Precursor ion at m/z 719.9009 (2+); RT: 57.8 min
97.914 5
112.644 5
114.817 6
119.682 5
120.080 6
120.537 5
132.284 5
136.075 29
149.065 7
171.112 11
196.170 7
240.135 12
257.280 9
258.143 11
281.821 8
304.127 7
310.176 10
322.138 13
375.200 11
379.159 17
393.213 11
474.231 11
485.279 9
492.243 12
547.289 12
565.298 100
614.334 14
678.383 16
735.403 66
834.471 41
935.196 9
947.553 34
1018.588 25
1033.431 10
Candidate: LGSYALVGLPASYK
Confidence: 99%
Precursor error: +0.3 ppm
Matched intensity: 76%
Bonds covered: 9 of 13
Fragment assignments:
310.176 y2 +YK
565.298 y5 +PAS
678.383 y6 +L
735.403 y7 +G
834.471 y8 +V
947.553 y9 +L
1018.588 y10 +A
171.112 b2 +LG
258.143 b3 +S
492.243 b5 +YA
547.289 y5-18
240.135 b3-18
474.231 b5-18
304.127 internal SYA-18
322.138 internal SYA
379.159 internal GSYA
136.075 immonium Y

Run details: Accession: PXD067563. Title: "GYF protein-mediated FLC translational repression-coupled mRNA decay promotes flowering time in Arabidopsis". Species: Arabidopsis thaliana. Seedling protein extract pulled down with GFP-Trap agarose, on-bead trypsin digestion, C18 ZipTip desalting, LC-MS/MS on Orbitrap Eclipse. The sample: material: seedlings; time: 1 week old; genotype: wild type; treatment: GFP-Trap pull-down; extract: GFP-Trap immunoprecipitate, on-bead digest. Digestion was done with trypsin. The instrument was Orbitrap Eclipse, and the fragmentation method was HCD.